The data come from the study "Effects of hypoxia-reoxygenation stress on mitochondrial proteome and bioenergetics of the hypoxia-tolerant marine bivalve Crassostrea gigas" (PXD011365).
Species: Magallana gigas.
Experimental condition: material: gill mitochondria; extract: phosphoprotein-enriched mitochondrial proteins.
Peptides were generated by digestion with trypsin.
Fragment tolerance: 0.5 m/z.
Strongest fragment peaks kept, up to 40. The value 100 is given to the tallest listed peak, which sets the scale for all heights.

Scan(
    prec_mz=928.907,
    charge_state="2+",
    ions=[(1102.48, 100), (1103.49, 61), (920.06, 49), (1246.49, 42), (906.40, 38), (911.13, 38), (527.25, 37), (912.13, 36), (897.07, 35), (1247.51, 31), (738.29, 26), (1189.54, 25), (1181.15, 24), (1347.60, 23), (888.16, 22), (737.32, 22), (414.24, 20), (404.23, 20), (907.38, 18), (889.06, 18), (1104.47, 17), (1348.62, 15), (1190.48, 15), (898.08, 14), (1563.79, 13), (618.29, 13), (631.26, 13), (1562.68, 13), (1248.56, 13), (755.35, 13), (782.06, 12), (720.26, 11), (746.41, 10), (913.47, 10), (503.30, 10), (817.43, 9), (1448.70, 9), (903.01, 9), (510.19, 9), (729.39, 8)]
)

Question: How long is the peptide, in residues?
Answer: Residues: 16.

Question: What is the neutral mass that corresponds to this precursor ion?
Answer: By the relation M = (m/z − 1.00728) × 2, M is 1855.799 Da.

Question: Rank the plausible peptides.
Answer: FM[Oxidation]NTTGSPVC[Carbamidomethyl]QDLQDK
P(correct): 99%

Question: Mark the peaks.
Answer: y9 = 1102.48; y9 iso1 = 1103.49; parent-H2O²⁺ = 920.06; y11 = 1246.49; y7 = 906.40; y11 iso1 = 1247.51; b7-NH3 = 738.29; y10 = 1189.54; y12 = 1347.60; b7-H2O = 737.32; y7 iso1 = 907.38; y12 iso1 = 1348.62; y10 iso1 = 1190.48; y14 iso1 = 1563.79; y5 = 618.29; y14 = 1562.68; b7 = 755.35; y14²⁺ = 782.06; y6 = 746.41; y4 = 503.30; y13 = 1448.70; b4 = 510.19; y6-NH3 = 729.39